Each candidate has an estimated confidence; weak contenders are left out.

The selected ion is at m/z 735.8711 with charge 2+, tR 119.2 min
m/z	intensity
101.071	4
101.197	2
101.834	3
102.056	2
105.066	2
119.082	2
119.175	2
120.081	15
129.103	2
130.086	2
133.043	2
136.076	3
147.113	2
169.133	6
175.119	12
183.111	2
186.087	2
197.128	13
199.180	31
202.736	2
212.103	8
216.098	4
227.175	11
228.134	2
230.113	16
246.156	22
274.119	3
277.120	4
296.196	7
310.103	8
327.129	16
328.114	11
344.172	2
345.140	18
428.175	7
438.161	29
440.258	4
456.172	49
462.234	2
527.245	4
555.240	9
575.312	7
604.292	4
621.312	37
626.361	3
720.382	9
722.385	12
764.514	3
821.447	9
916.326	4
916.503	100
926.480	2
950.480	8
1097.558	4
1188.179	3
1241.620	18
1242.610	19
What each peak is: 175.12 [y_1], 621.31 [y_4], 720.38 [y_5], 916.50 [y_7], 328.11 [b_3], 456.17 [b_4], 555.24 [b_5], 344.17 [y_2-NH3], 604.29 [y_4-NH3], 310.10 [b_3-H2O], 438.16 [b_4-H2O], 428.18 [a_4], 527.25 [a_5], 169.13 [int(VP-CO)], 197.13 [int(VP)], 212.10 [int(TQ-H2O)], 228.13 [int(QV)], 230.11 [int(TQ)], 296.20 [int(VPV)], 327.13 [int(DTQ-H2O)], 345.14 [int(DTQ)], 101.07 [imm. Q], 136.08 [imm. Y]
Match: (-17.03)-QDTQVPVVPYWR - 0.99
PTMs: cyclisation to pyroglutamate on the N-terminus | Mass error: -1.8 ppm | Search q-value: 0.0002 | Precursor neutral mass: 1469.728 Da
Likely also present: LLGSFEVFITDAR, charge 2, m/z 734.39; its peaks: 227.18 [b_2], 246.16 [y_2], 575.31 [y_5], 722.39 [y_6], 821.45 [y_7], 1097.56 [y_9], 1241.62 [y_11]

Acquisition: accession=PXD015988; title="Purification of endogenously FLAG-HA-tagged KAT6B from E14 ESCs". The specimen is from Mus musculus. Endogenous KAT6B was tagged at its N-terminus with FLAG-HA by CRISPR editing in mouse E14 embryonic stem cells, and KAT6B with its associated proteins was purified from nuclear extract by anti-FLAG affinity purification to identify interaction partners. Three replicate purifications were analysed. The sample: strain: E14 embryonic stem cells; material: nuclear extract; genotype: endogenous N-terminal FLAG-HA-tagged Kat6b; treatment: FLAG affinity purification, bait KAT6B; extract: anti-FLAG pull-down eluate, in-gel trypsin digest. Enzyme: trypsin. Note that the data were acquired on Orbitrap Fusion Lumos with HCD fragmentation.